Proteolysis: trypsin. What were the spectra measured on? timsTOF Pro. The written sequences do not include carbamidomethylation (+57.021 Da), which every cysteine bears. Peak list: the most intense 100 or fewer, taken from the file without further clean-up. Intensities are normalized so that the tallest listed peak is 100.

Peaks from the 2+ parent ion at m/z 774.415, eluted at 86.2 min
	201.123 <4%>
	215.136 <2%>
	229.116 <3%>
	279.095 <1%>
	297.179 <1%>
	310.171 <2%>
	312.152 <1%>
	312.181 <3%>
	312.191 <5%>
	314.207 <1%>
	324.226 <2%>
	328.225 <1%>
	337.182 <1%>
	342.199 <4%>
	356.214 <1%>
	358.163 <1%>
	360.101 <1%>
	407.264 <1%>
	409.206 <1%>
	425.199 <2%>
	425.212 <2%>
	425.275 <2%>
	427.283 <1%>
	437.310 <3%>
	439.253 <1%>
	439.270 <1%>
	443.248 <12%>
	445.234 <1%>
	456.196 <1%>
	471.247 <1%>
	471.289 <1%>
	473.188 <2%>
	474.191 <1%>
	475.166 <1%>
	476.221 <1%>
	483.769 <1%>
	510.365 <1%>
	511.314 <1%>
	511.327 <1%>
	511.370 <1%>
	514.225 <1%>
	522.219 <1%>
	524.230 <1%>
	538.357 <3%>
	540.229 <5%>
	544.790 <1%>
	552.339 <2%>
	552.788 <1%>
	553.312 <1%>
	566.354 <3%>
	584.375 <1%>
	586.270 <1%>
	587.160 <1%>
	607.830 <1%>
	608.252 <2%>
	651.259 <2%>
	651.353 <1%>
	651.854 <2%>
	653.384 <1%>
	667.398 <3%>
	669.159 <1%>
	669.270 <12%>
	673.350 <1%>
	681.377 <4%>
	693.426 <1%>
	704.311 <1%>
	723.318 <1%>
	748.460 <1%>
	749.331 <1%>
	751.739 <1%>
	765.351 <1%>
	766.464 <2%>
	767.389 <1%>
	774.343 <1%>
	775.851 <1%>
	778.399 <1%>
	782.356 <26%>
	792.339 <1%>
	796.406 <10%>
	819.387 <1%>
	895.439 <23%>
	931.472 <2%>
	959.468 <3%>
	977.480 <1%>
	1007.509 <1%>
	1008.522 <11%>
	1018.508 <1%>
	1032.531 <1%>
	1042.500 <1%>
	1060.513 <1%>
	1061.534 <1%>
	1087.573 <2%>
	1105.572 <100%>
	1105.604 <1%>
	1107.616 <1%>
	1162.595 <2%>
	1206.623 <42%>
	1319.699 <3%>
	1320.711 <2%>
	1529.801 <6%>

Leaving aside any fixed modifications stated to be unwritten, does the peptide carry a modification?
No, nothing to report.

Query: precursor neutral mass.
1546.815 Da [(m/z − 1.00728) × 2].

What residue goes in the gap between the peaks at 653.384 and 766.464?
The spacing of 113.080 matches leucine or isoleucine (L/I), whose residue mass is 113.084.

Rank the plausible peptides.
DLITPLILEDDYK
P(correct): 0.99

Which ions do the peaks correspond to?
201.123 a2 | 229.116 b2 | 279.095 int DY | 310.171 y2 | 312.191 int ITP | 314.207 a3 | 324.226 int PLI | 342.199 b3 | 356.214 int ILE | 360.101 int EDD | 425.199 y3 | 425.275 int LITP | 437.310 int PLIL | 443.248 b4 | 471.247 int ILED | 473.188 int LEDD | 474.191 int LEDD iso1 | 522.219 y4-H2O | 540.229 y4 | 566.354 int PLILE | 651.259 y5-H2O | 651.353 y11-H2O(2+) | 651.854 y11-NH3(2+) | 653.384 b6 | 669.270 y5 | 681.377 int PLILED | 748.460 b7-H2O | 766.464 b7 | 782.356 y6 | 895.439 y7 | 1008.522 y8 | 1087.573 y9-H2O | 1105.572 y9 | 1105.604 b10-H2O | 1206.623 y10 | 1319.699 y11 | 1320.711 y11 iso1

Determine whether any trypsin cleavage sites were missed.
None were missed.

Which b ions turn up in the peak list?
b2, b3, b4, b6 and b7.

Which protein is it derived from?
Saxitoxin and tetrodotoxin-binding protein 1-like (A0A8C1X3N6, Cyprinus carpio), residues 26 to 38; the same sequence is also encoded elsewhere (other genes: 4).

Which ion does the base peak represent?
The ion y9 accounts for m/z 1105.572: the last 9 residues (PLILEDDYK), charge 1+.